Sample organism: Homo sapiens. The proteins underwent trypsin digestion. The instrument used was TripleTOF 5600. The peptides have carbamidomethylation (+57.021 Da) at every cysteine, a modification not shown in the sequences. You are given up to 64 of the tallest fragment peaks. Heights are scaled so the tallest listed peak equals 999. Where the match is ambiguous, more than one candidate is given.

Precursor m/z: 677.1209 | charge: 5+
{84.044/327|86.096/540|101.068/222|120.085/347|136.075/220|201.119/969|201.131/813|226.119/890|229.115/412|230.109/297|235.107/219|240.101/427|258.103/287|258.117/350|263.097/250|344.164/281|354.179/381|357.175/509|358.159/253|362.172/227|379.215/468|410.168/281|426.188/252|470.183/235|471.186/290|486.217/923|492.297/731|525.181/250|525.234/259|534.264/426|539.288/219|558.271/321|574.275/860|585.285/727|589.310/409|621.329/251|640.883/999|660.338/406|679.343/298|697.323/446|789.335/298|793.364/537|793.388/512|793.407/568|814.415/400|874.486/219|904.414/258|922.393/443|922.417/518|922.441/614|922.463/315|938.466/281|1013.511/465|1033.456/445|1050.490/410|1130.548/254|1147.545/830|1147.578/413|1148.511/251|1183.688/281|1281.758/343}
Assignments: {"379.215": "y3 +GFR", "492.297": "y4 +L", "621.329": "y5 +E", "793.388": "y7 +DG", "922.417": "y8 +E", "1050.490": "y9 +Q", "1147.545": "y10 +P", "574.275": "y10^2", "229.115": "b2 +DI", "358.159": "b3 +E", "486.217": "b4 +Q", "585.285": "b5 +V", "938.466": "b8 +PQQ", "660.338": "y6-H2O", "904.414": "y8-H2O", "1033.456": "y9-NH3", "793.364": "b7-NH3", "344.164": "PTY-H2O internal", "354.179": "PQQ internal", "362.172": "PTY internal", "84.044": "imm(E-H2O)", "86.096": "imm(L/I)", "136.075": "imm(Y)"}
Matches:
#1 DIEQVPQQPTYVQALFDFDPQEDGELGFR (confidence 90%)
Precursor mass error: -4.6 ppm; Share of listed intensity explained: 42%; Bonds covered: 12 of 28; From protein: Growth factor receptor-bound protein 2 (GRB2, P62993); Location: 150-178; Taxon: Homo sapiens; Observed mass: 3380.568 Da